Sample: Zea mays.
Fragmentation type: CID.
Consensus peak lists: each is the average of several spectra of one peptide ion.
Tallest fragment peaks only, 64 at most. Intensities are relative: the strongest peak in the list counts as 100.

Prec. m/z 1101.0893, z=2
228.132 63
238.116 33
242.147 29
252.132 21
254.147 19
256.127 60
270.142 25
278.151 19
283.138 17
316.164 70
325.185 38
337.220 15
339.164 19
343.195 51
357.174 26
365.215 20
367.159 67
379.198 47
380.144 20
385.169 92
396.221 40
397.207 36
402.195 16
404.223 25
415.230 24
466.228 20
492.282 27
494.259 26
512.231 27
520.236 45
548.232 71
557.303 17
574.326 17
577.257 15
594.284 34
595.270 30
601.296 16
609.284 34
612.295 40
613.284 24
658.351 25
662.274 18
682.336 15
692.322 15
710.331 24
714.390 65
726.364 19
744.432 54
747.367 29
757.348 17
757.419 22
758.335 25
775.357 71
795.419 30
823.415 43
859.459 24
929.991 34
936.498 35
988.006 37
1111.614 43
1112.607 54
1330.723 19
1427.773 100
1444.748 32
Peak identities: y4 404.223, y6 +GI 574.326, y8 +GL 744.432, y9 +N[+0.9840] 859.459, y12 +PGV 1112.607, y15 +GQF 1444.748, y19++ 929.991, b3 +AAV 242.147, b4 +T 343.195, b7 +PAF 658.351, b8 +V 757.419, y6-NH3 557.303, b4-H2O 325.185, internal GLG 228.132, internal TPA-H2O 252.132, internal PGV 254.147, internal TPA 270.142, internal PAF 316.164, internal PAFV 415.230
Proposed sequence: AAVTPAFVGQFPGVN[+0.9840]GLGISAAR
P(correct): 90%
Modifications: deamidation on N15
Formula: C100H157N27O29
Theoretical neutral mass: 2200.1641 Da
Backbone bonds with an ion: 9 of 22